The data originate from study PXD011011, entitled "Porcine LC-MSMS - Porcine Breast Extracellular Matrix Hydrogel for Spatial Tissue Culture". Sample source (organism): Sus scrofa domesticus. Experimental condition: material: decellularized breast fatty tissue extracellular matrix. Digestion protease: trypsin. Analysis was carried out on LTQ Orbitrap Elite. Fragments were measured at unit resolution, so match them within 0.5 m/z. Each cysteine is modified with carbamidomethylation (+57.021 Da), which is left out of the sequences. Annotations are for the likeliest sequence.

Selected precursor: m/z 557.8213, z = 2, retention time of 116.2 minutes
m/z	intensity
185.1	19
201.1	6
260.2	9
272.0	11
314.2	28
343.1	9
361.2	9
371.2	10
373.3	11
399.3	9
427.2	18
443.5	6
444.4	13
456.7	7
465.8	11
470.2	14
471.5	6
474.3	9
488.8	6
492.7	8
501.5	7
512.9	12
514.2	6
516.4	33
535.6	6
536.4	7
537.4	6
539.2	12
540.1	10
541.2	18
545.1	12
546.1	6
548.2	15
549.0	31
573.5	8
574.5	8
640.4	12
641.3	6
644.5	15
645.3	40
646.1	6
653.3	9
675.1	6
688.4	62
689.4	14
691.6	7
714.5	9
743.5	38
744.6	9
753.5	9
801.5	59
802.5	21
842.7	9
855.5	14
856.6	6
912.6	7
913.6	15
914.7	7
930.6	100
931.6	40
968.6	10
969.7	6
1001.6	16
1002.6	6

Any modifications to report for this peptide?
No, none to report.

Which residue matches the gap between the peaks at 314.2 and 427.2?
That is a gap of 113.0, so it matches leucine or isoleucine (L/I) (residue mass 113.1).

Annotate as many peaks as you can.
185.1: b2, 260.2: y2, 314.2: b3, 373.3: y3, 399.3: a4, 427.2: b4, 444.4: y4, 465.8: y8^2+, 501.5: y9^2+, 549.0: prec-H2O^2+, 653.3: b6-H2O, 688.4: y6, 689.4: y6 isotope, 801.5: y7, 802.5: y7 isotope, 855.5: b8, 856.6: b8 isotope, 912.6: y8-H2O, 930.6: y8, 931.6: y8 isotope, 968.6: b9, 969.7: b9 isotope, 1001.6: y9, 1002.6: y9 isotope

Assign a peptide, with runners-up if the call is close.
- LAELEDALLK (99%)

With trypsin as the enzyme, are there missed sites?
Zero missed sites.

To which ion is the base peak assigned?
At m/z 930.6 the ion is y8, which denotes the last 8 residues (ELEDALLK), charge 1+.